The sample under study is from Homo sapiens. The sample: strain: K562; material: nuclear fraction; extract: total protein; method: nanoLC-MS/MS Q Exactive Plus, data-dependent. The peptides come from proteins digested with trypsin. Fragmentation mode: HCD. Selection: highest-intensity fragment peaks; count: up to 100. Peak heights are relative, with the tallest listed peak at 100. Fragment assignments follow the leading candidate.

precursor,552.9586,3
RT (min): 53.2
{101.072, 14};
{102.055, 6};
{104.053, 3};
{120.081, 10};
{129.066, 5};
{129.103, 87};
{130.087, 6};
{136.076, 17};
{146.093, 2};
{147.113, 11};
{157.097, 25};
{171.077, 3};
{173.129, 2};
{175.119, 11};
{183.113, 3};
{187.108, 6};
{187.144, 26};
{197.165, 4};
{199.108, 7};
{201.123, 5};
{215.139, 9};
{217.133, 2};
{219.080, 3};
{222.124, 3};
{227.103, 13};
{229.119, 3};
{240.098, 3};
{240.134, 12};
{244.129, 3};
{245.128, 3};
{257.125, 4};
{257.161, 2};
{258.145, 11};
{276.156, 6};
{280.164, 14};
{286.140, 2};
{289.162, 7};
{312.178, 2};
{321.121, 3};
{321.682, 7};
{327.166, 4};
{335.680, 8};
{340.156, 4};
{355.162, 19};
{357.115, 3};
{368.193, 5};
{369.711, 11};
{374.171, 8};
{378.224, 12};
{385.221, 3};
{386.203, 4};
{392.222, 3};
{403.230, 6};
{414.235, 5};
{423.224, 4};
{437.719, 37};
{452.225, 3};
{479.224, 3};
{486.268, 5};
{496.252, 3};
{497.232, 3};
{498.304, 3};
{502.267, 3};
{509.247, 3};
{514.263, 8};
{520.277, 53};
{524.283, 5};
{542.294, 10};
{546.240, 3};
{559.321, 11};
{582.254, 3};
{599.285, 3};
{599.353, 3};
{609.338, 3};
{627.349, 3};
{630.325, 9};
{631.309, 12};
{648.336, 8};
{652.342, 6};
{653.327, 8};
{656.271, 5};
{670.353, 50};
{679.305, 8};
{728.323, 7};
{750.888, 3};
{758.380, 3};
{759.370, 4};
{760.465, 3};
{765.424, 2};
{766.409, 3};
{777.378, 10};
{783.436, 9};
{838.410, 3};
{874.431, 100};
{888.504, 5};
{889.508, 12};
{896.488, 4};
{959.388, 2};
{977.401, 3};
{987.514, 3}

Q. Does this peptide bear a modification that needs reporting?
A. No, none to report.

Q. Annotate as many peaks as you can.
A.
- y1+ +K, 147.11
- y2+ +E, 276.16
- y3+ +F, 423.22
- y4+ +P, 520.28
- y5+ +Q, 648.34
- y6+ +E, 777.38
- y7+ +P, 874.43
- y7++, 437.72
- y8+ +L, 987.51
- y12++, 750.89
- b2+ +GV, 157.10
- b3+ +E, 286.14
- b4+ +K, 414.24
- b5+ +Q, 542.29
- b6+ +Q, 670.35
- b6++, 335.68
- b7+ +L, 783.44
- b7++, 392.22
- y1-NH3+, 130.09
- y4-H2O+, 502.27
- y5-H2O+, 630.33
- y5-NH3+, 631.31
- y6-H2O+, 759.37
- b4-NH3++, 199.11
- b5-H2O+, 524.28
- b6-H2O+, 652.34
- b6-NH3+, 653.33
- b6-NH3++, 327.17
- b7-H2O+, 765.42
- b7-NH3+, 766.41
- a2+, 129.10
- a3+, 258.15
- int(VE-CO), 201.12
- int(PF-CO), 217.13
- int(PE), 227.10
- int(VE), 229.12
- int(PF), 245.13
- int(QQ), 257.13
- int(KQ), 257.16
- int(PEQ), 355.16
- int(EKQ-H2O), 368.19
- int(PFE), 374.17
- int(KQQ), 385.22
- int(EKQ), 386.20
- int(KQQL), 498.30
- int(EKQQ), 514.26
- int(PEQPF), 599.29
- int(PEQPFE), 728.32
- imm(Q), 101.07
- imm(E), 102.06
- imm(F), 120.08

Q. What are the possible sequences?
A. GVEKQQLPEQPFEK (prob. 0.99)

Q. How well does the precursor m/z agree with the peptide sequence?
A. The theoretical m/z is 552.9579, which gives an error of +1.3 ppm.

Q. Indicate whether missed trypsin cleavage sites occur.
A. missed=1; after K4.

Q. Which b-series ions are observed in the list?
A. b2, b3, b4, b5, b6 and b7.